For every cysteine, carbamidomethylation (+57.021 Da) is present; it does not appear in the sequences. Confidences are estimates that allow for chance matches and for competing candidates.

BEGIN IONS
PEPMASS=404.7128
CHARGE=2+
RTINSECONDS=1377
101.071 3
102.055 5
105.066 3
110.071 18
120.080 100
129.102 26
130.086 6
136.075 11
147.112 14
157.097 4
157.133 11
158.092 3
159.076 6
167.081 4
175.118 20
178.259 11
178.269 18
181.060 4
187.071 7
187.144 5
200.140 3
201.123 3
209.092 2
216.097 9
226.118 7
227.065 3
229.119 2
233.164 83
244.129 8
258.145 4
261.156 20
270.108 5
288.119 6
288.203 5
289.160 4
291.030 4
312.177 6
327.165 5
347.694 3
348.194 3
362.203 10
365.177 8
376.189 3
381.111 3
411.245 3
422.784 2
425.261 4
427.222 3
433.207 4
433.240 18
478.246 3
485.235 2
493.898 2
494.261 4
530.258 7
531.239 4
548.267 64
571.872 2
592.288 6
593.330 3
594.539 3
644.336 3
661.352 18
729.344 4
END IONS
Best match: FIDATNK (strong); FLDASGAK (very weak)
Formula: C36H57N9O12
Calculated monoisotopic mass: 807.4127 Da
Intensity explained: 65%
Backbone bonds with an ion: 6 of 6
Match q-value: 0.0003
Protein: Ankyrin repeat and sterile alpha motif domain-containing protein 1B (ANKS1B, A0A2I3NB89)
Protein positions: 1060-1066
Observed mass: 807.411 Da
Fragment assignments (first sequence): F immonium at 120.08, y(1)-H2O at 129.10, y(1)-NH3 at 130.09, y(1) at 147.11, internal-DA-CO at 159.08, internal-DA at 187.07, internal-ID-CO at 201.12, internal-TN at 216.10, internal-ID at 229.12, a(2) at 233.16, y(2)-NH3 at 244.13, b(2) at 261.16, internal-DAT-H2O at 270.11, internal-DAT at 288.12, a(3) at 348.19, y(3) at 362.20, b(3) at 376.19, y(4) at 433.24, b(5)-H2O at 530.26, y(5)-NH3 at 531.24, b(5) at 548.27, y(6) at 661.35

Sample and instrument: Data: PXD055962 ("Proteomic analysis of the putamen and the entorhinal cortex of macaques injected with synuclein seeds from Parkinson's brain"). Experimental condition: organism: Papio (baboon). Cleavage enzyme: trypsin. Measured on Orbitrap Fusion Lumos (HCD).